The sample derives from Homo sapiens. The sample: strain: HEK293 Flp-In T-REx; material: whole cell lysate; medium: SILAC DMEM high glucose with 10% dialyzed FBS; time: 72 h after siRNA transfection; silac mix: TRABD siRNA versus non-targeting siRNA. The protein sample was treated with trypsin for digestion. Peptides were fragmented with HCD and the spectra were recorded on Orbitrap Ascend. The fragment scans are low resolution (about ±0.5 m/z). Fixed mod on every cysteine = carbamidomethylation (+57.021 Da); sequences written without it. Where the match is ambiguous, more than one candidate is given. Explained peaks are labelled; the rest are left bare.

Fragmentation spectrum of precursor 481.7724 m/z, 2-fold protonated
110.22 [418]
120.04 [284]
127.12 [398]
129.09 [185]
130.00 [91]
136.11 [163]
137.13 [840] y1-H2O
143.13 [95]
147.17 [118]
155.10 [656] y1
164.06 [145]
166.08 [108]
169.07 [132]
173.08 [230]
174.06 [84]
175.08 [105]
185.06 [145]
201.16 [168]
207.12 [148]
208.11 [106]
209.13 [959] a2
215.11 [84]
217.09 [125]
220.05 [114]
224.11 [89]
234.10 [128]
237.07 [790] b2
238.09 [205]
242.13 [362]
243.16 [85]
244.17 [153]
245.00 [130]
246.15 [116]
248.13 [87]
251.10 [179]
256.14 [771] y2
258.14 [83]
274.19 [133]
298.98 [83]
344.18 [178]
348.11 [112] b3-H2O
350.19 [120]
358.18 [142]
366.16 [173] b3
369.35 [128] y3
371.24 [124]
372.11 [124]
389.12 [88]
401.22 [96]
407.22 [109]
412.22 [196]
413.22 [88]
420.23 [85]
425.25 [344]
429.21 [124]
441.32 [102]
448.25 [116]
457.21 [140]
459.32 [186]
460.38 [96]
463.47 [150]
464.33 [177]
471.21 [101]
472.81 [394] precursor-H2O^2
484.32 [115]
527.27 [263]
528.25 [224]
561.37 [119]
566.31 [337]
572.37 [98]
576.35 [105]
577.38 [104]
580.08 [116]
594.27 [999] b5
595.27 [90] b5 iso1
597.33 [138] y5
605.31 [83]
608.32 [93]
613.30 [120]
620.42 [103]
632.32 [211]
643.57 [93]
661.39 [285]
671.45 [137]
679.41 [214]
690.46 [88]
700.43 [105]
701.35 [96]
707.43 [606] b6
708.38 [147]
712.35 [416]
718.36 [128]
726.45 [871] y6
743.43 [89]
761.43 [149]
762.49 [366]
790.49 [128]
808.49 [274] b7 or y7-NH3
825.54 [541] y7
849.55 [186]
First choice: HVEDLLTK(+8.01) - 99%
Modified residues: a heavy SILAC label on K8
Formula: C36[13C]6H71N9[15N]2O14
Precursor mass error: -2.2 ppm
Bond coverage: 6 of 7
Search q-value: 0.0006
Taxon: Homo sapiens
Observed mass: 961.530 Da